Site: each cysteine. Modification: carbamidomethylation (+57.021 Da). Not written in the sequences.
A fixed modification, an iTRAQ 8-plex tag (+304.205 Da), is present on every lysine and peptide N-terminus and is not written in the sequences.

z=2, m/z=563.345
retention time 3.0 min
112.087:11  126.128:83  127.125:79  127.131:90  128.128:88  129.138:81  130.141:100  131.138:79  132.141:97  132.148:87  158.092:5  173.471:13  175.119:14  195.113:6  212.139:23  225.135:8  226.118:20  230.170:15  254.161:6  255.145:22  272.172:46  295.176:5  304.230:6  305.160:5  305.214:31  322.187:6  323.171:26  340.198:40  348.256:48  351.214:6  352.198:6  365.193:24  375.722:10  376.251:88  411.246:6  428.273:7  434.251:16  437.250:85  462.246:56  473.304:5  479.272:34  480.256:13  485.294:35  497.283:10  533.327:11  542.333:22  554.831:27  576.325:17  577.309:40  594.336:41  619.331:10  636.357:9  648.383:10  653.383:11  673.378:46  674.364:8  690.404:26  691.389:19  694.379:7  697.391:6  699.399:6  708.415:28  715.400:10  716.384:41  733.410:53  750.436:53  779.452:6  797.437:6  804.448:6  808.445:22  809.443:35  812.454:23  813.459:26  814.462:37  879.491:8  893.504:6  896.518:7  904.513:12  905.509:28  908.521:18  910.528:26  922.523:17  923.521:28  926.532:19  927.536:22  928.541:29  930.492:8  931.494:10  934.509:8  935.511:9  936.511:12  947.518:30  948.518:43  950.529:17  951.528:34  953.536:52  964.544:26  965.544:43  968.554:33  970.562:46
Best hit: APPQRPR
Conf.: highly likely
Mods: only the fixed ones
Theoretical neutral mass: 1124.6721 Da
Explained intensity: 16%
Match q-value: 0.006
Neutral mass: 1124.675 Da
Stretches of unproven order: P3-Q4
Marked peaks: {"112.087": "immonium R-NH3", "158.092": "y1-NH3", "175.119": "y1", "254.161": "y2-H2O", "255.145": "y2-NH3", "272.172": "y2", "305.214": "tag ion", "348.256": "a1", "375.722": "y6++", "376.251": "b1", "411.246": "y3-NH3", "428.273": "y3", "473.304": "b2", "554.831": "parent-NH3++", "636.357": "y5-NH3", "653.383": "y5", "733.410": "y6-NH3", "750.436": "y6"}

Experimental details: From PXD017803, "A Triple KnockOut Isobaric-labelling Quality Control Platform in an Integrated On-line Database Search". The analysed material came from Saccharomyces cerevisiae. Yeast digests labelled with TMTpro following the SL-TMT protocol; analysed on Orbitrap Fusion/Fusion Lumos by real-time search SPS-MS3 or high-resolution MS2. Proteolysis: trypsin. Fragment ions were generated by HCD.